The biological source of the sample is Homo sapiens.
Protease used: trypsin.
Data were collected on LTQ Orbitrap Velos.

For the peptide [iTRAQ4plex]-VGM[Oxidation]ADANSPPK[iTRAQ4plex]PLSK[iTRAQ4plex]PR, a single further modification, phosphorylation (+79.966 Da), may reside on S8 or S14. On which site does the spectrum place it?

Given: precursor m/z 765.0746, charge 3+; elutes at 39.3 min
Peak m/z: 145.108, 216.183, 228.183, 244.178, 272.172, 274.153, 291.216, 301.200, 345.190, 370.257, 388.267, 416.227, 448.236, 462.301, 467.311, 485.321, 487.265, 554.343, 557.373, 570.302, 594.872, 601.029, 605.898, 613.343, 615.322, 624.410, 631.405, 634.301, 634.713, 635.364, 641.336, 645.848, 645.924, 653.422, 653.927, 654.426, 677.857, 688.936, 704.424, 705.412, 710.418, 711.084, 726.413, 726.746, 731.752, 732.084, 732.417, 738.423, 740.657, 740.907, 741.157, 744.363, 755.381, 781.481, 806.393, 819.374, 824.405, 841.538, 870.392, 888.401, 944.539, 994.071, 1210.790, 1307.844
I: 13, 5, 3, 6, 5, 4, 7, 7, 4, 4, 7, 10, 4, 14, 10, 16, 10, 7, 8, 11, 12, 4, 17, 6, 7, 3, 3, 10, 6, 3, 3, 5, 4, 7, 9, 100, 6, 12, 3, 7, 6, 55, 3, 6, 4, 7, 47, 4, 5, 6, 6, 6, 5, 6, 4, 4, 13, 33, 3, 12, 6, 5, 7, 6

S8 is the site: [iTRAQ4plex]-VGM[Oxidation]ADANS[Phospho]PPK[iTRAQ4plex]PLSK[iTRAQ4plex]PR. It is S8, and not S14, that fits y_8^2 at 605.898, y_9^2 at 654.426 and y_6 at 841.538.

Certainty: 0.99
Assigned peaks:
y_2: 272.172
y_4: 631.405
y_6: 841.538
y_7^2: 557.373
y_8: 1210.790
y_8^2: 605.898
y_9: 1307.844
y_9^2: 654.426
b_1: 244.178
b_2: 301.200
b_3: 448.236
b_5: 634.301
b_7: 819.374
y_10-H3PO4^2: 688.936
y_12-H3PO4^2: 781.481
b_5-CH4SO: 570.302
b_6-CH4SO: 641.336
b_7-CH4SO: 755.381
b_8-H3PO4: 888.401
b_11-H3PO4^2: 677.857
a_1: 216.183
prec-H3PO4^3: 732.417
int. PK[iTRAQ4plex]: 370.257
int. PPK[iTRAQ4plex]: 467.311
intact tag: 145.108